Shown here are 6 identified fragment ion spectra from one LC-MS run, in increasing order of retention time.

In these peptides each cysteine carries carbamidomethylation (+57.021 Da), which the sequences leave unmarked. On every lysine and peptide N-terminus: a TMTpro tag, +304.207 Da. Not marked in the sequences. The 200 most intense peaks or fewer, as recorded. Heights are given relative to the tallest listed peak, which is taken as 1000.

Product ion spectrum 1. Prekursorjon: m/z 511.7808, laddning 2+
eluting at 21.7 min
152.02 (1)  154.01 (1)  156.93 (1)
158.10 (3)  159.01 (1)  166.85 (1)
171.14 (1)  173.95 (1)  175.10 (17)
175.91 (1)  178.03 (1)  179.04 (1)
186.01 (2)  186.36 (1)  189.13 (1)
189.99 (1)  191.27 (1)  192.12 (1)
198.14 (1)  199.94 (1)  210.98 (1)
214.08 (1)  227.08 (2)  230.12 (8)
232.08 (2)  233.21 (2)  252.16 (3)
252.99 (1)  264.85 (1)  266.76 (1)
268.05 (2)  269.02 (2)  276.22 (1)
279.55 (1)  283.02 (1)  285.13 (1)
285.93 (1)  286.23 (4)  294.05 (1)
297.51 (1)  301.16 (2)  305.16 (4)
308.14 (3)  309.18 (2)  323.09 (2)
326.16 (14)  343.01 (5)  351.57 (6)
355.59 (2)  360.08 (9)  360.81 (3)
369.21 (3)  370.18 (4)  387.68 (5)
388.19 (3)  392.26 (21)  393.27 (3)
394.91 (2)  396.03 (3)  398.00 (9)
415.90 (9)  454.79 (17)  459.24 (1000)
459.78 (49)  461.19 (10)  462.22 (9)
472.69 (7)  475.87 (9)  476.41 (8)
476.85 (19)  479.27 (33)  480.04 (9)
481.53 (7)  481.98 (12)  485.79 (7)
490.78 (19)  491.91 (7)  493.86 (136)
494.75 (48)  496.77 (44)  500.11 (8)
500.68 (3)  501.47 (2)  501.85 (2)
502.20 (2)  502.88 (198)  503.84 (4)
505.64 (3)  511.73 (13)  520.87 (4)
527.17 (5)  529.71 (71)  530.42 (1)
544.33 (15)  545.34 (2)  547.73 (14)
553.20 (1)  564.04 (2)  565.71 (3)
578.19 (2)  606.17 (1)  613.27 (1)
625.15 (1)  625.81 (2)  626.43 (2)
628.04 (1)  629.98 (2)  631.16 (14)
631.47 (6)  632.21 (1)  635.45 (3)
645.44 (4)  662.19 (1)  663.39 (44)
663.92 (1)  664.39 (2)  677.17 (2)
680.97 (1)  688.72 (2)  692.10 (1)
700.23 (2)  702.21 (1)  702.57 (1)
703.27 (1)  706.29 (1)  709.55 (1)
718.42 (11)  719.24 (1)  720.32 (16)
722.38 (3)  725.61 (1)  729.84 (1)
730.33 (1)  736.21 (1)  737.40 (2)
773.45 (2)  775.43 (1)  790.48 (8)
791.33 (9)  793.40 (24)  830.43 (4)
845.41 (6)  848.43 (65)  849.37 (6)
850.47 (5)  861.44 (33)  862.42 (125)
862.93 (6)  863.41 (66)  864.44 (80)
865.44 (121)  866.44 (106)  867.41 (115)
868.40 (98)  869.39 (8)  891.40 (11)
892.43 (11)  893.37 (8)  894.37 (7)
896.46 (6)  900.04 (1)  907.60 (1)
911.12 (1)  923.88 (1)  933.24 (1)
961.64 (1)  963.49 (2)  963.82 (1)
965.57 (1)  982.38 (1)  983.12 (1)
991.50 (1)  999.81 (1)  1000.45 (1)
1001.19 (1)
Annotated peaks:
502.88: prec-18^2
848.43: b6
663.39: b4
479.27: b2
392.26: b1
849.37: b6 isotope
393.27: b1 isotope
Leading candidate: SSPSGQR
Confidence: 0.90
Precursor mass error: -0.6 ppm | Intensity explained: 12% | Order not fixed by the main ion series: P3-S4, G5-Q6

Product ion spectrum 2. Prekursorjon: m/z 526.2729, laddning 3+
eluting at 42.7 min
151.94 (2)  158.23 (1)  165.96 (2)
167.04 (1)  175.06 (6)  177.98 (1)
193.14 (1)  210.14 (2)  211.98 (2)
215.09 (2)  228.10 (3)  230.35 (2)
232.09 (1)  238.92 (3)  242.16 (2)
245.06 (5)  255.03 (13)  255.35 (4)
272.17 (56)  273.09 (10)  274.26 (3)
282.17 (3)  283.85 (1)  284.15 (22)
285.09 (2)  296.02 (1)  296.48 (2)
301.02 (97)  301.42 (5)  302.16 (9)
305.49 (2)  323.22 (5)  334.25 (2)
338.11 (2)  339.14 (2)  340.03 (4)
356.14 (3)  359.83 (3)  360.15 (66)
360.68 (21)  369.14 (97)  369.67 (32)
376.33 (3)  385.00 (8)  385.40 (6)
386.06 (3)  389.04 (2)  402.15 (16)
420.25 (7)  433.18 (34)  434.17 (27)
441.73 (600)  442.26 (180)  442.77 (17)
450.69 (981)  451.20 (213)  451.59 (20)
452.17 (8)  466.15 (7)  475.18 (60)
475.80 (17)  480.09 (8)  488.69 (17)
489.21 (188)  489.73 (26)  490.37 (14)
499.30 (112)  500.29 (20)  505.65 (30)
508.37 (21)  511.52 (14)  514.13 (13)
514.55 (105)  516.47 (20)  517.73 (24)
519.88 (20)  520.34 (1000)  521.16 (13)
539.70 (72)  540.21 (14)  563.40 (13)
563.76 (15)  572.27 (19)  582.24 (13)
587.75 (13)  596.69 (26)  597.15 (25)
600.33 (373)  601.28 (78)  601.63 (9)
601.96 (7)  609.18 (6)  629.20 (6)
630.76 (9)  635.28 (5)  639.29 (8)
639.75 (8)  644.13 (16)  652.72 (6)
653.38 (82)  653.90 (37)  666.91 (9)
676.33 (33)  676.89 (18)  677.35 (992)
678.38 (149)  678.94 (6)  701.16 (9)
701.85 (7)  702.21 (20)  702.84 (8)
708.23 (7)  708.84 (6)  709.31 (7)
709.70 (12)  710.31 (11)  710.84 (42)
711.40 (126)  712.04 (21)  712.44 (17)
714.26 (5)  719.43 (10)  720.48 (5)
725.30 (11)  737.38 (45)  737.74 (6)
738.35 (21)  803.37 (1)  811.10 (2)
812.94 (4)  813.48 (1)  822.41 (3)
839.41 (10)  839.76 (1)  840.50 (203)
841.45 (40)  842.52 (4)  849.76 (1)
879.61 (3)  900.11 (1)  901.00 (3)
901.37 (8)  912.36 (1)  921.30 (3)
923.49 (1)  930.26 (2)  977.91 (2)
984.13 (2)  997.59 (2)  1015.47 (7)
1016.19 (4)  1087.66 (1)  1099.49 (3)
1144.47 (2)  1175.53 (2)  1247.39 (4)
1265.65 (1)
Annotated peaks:
520.34: prec-18^3
677.35: b4
450.69: y7^2
441.73: y7-18^2
600.33: y5
840.50: b5
489.21: b6^2
678.38: b4 isotope
499.30: y4
301.02: y7^3 or y5^2
369.14: y6^2
653.38: b9^2
601.28: y5 isotope
539.70: b7^2
272.17: y2
737.38: y6
841.45: b5 isotope
596.69: b8^2
508.37: y8^2
500.29: y4 isotope
Leading candidate: EGADYHTNLPR
Confidence: 0.99
Precursor mass error: +0.2 ppm | Intensity explained: 73% | Species: Streptomyces formicae | Order not fixed by the main ion series: E1-A3, P10-R11

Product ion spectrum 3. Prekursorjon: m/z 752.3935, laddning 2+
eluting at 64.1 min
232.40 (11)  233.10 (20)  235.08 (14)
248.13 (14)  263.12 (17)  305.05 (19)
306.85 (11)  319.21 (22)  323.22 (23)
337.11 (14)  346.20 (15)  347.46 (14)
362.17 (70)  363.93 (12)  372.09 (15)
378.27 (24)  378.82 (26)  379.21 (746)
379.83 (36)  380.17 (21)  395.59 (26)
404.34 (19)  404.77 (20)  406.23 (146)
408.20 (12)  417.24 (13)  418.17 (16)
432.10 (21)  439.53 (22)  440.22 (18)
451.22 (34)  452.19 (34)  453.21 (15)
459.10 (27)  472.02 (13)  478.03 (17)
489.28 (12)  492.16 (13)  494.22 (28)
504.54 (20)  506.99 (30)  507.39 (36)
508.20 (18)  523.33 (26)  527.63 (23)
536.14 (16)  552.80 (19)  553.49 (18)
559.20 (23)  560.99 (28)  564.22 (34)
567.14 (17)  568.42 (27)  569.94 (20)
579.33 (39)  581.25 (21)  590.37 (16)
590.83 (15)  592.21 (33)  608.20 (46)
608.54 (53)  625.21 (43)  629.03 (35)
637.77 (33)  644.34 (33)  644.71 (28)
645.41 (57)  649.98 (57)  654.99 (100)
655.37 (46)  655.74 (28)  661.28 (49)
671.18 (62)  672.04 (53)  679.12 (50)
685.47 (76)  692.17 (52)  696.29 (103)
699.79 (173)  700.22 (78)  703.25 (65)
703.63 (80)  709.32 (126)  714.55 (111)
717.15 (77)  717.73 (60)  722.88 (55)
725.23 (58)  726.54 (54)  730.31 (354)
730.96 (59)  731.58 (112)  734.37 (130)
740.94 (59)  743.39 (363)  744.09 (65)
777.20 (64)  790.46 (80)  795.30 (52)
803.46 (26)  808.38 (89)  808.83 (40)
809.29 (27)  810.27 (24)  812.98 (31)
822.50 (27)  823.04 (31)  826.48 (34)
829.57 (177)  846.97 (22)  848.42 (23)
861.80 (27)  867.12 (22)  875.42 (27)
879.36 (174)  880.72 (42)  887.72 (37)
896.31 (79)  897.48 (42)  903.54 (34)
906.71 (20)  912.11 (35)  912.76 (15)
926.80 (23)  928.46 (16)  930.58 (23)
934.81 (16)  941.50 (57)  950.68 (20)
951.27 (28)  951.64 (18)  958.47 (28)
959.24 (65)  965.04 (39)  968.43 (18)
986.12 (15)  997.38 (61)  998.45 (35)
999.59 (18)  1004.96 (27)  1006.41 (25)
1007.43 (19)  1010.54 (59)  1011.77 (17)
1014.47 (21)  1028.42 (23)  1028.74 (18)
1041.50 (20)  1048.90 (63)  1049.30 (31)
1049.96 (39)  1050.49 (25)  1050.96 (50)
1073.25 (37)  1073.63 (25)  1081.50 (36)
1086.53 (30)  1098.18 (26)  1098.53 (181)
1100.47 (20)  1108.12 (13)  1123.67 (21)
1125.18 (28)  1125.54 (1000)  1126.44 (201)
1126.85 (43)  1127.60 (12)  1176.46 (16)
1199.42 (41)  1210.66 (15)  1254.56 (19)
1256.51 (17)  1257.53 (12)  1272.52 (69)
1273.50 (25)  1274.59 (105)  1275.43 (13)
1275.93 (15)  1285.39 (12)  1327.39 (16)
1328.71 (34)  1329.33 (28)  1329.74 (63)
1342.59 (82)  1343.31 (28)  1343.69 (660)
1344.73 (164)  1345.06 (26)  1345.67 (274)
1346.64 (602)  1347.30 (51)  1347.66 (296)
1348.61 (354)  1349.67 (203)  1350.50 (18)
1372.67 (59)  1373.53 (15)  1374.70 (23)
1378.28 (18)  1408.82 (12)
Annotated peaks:
1125.54: b8
379.21: y3
743.39: prec-18^2
1126.44: b8 isotope
1098.53: y10
879.36: y8-17 or b6
406.23: b1
709.32: b4
696.29: y6
808.38: b5
790.46: b5-18
896.31: y8
362.17: y3-17
1272.52: b9
997.38: y9
1010.54: b7
795.30: y7
625.21: y5
897.48: y8 isotope
1081.50: y10-17
998.45: y9 isotope
494.22: y4
1273.50: b9 isotope
378.27: a1
Leading candidate: TTTTVAMDFGR
Confidence: 0.99
Precursor mass error: +0.1 ppm | Intensity explained: 31% | Order not fixed by the main ion series: G10-R11

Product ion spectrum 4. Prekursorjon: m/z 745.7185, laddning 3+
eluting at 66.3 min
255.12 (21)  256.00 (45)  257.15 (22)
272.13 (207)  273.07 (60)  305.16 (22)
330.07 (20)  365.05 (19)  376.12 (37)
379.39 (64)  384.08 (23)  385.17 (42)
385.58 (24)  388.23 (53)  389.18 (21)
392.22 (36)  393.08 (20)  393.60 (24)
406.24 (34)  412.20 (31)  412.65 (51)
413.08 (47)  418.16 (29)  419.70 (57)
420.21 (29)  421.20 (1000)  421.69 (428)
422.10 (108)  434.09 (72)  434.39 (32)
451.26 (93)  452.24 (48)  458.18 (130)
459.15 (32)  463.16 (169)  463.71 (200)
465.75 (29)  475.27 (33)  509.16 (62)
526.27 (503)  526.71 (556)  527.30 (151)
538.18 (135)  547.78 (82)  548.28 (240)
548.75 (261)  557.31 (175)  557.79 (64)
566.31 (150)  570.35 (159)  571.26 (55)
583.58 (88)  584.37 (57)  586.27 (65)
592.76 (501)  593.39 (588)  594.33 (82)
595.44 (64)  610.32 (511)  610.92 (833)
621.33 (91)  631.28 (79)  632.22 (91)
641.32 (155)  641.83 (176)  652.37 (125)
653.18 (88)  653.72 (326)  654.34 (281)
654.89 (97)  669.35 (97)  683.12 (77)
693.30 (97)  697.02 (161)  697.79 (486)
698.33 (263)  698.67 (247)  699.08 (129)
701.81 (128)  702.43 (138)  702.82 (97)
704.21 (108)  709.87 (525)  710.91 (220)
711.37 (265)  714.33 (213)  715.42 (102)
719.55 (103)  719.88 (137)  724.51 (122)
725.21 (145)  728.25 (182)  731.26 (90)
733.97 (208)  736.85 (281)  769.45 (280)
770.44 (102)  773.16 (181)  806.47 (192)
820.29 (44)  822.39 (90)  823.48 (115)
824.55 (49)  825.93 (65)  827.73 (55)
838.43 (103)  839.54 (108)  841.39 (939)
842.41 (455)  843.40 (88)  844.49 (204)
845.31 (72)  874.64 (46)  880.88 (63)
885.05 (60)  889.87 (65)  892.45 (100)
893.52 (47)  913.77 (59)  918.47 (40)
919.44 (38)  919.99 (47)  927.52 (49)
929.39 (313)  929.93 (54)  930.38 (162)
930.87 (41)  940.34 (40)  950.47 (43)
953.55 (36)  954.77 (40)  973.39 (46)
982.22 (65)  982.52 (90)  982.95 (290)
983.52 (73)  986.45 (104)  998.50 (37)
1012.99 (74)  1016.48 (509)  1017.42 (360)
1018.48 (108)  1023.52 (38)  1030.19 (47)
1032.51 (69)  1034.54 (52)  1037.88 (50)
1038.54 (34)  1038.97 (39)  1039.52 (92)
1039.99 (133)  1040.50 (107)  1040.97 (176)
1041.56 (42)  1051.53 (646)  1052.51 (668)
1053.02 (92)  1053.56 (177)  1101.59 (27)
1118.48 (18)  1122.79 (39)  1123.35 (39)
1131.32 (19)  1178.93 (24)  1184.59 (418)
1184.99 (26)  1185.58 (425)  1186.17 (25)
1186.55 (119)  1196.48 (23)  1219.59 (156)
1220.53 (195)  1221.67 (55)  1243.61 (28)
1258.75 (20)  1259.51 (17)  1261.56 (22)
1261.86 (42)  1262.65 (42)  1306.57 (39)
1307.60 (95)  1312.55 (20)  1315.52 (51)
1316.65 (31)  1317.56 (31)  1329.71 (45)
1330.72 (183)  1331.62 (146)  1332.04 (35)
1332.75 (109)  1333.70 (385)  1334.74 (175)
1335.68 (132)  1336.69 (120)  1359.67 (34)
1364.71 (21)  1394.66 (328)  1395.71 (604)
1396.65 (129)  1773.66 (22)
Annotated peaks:
421.20: y8^2
841.39: y8
1051.53: y10
526.71: y10^2
610.32: y12^2
1016.48: b6
592.76: b8^2
697.79: b10^2
842.41: y8 isotope
1184.59: b8
1017.42: b6 isotope
1394.66: b10
653.72: y13^2
929.39: b5
982.95: b16^2
769.45: b4
733.97: y14^2
272.13: y2
641.83: b9^2
1219.59: y12
458.18: y4
770.44: b4 isotope
669.35: y6-18
586.27: y5
1306.57: y13
998.50: b6-18
406.24: b1
459.15: y4 isotope
255.12: y2-17
Leading candidate: TYSICSPAPLPGTQGEPR
Confidence: 0.90
Precursor mass error: +0.5 ppm | Intensity explained: 33% | Species: Streptomyces formicae | Order not fixed by the main ion series: Y2-I4, P7-A8, P11-T13, G15-E16, P17-R18

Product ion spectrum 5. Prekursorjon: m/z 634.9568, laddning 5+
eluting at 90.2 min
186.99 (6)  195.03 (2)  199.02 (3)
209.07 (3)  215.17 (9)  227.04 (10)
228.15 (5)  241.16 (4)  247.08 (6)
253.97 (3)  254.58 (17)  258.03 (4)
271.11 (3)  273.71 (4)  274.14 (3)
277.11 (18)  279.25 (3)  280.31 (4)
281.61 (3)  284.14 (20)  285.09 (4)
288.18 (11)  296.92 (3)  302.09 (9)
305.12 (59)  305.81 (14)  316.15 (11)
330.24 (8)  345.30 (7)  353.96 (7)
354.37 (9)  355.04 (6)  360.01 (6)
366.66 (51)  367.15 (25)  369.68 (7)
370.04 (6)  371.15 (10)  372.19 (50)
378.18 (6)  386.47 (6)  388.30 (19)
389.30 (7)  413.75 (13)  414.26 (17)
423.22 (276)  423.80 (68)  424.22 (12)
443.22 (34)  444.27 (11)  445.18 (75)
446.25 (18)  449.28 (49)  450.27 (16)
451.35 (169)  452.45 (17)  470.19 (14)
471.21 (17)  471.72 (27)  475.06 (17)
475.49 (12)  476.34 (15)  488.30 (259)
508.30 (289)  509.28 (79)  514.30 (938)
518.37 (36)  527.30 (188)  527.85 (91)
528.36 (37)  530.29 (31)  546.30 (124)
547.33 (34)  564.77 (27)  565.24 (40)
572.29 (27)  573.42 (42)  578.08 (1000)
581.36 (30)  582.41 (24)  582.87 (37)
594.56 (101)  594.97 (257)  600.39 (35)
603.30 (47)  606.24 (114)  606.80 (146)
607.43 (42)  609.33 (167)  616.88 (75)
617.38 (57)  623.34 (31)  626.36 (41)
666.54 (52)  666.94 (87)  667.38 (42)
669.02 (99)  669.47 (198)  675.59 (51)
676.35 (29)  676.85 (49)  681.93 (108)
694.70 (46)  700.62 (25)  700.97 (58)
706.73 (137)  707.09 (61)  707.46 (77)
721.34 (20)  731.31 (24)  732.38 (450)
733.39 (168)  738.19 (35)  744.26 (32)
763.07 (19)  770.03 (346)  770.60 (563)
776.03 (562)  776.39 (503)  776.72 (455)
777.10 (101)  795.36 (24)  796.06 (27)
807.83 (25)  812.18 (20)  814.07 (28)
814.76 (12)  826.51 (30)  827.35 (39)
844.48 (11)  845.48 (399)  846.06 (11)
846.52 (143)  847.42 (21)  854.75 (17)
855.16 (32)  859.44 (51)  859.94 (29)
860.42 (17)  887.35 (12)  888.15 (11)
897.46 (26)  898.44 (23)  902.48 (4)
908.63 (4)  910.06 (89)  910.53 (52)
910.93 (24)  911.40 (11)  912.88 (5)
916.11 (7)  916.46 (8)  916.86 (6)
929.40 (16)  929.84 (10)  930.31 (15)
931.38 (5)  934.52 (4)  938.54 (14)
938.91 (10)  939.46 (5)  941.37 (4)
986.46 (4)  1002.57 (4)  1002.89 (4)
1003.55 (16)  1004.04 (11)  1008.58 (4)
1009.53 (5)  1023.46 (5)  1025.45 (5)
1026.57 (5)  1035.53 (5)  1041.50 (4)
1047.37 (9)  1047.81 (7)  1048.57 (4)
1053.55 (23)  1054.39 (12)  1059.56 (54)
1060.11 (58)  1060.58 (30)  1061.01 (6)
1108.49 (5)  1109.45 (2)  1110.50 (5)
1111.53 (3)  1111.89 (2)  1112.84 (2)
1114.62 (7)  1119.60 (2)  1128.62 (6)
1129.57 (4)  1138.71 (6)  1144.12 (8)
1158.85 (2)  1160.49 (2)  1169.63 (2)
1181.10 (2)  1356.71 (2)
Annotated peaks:
776.03: y15^3
732.38: b5
845.48: b6
508.30: y2
423.22: b6^2
527.30: y7^2
451.35: y1
733.39: b5 isotope
609.33: y3
546.30: b3
681.93: y12^3
509.28: y2 isotope
305.12: y3^2
1059.56: b14^2
603.30: b4
518.37: a3
547.33: b3 isotope
443.22: y5^2
721.34: y4-17
452.45: y1 isotope
Leading candidate: VAAGELPEGWEEKLPAFETGK
Confidence: 0.99
Precursor mass error: -0.2 ppm | Intensity explained: 28% | Species: Streptomyces formicae | Order not fixed by the main ion series: V1-A3, P7-G9, W10-L14, P15-A16, F17-E18

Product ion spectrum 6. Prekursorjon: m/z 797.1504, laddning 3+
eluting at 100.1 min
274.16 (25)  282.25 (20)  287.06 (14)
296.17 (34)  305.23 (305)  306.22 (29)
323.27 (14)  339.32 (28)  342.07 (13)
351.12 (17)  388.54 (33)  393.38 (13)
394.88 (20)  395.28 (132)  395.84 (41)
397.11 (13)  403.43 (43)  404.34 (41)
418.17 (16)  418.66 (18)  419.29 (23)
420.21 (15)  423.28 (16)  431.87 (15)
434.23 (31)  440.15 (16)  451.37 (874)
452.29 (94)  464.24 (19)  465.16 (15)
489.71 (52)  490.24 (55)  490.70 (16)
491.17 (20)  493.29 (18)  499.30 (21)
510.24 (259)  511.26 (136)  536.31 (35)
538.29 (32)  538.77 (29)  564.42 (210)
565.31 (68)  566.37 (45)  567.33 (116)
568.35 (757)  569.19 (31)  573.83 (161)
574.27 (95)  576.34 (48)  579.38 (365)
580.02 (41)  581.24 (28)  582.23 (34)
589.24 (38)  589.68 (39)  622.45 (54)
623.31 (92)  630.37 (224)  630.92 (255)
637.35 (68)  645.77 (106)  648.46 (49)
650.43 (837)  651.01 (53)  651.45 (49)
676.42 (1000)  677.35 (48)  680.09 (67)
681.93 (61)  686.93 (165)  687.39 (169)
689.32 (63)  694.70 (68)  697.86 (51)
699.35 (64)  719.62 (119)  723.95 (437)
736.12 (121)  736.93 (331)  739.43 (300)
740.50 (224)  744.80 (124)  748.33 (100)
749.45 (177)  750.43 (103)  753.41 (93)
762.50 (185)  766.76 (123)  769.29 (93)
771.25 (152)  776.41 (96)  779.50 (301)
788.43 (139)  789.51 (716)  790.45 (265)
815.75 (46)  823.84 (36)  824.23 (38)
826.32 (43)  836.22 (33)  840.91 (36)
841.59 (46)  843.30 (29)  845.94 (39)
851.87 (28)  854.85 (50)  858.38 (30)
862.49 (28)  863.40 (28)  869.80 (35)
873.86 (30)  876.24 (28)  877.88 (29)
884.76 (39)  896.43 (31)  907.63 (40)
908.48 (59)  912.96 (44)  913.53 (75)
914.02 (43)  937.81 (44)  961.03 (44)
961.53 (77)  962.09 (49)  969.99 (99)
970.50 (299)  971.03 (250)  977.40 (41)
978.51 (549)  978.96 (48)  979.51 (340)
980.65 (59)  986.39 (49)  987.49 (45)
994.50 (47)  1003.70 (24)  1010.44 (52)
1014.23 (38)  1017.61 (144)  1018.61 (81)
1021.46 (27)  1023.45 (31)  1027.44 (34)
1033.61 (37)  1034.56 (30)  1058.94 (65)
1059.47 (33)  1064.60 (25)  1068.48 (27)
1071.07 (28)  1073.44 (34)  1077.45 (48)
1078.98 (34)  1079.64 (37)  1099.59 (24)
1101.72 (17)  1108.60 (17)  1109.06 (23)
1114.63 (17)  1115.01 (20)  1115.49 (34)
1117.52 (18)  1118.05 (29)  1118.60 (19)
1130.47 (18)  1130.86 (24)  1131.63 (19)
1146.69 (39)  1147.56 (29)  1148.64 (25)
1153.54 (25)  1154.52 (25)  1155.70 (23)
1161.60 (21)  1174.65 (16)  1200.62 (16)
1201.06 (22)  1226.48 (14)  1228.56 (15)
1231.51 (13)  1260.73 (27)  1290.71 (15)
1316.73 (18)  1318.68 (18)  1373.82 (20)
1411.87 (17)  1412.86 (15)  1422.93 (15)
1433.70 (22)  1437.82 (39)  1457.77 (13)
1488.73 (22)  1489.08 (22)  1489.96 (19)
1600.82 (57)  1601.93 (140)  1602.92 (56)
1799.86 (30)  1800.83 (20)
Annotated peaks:
451.37: y1
789.51: y4
978.51: b7
739.43: b4
970.50: b16^2
790.45: y4 isotope
630.37: b10^2
564.42: y2
687.39: b11^2
573.83: b9^2
1017.61: y6
395.28: y4^2
744.80: b12^2
452.29: y1 isotope
1018.61: y6 isotope
565.31: y2 isotope
576.34: b3
1146.69: b9
1147.56: b9 isotope
1411.87: y10
1412.86: y10 isotope
Leading candidate: ASLYPAAPALLDLPQLK
Confidence: 0.99
Precursor mass error: +0.7 ppm | Intensity explained: 26% | Species: Streptomyces formicae | Order not fixed by the main ion series: A1-L3, P5-A7, P8-A9, P14-Q15

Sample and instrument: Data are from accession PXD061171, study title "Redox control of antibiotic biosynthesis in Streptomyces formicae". Sample source (organism): Streptomyces formicae. Protein digestion was performed with trypsin. How were the spectra acquired? On Orbitrap Eclipse, using CID. Low-resolution MS/MS; allow 0.5 m/z on fragment masses.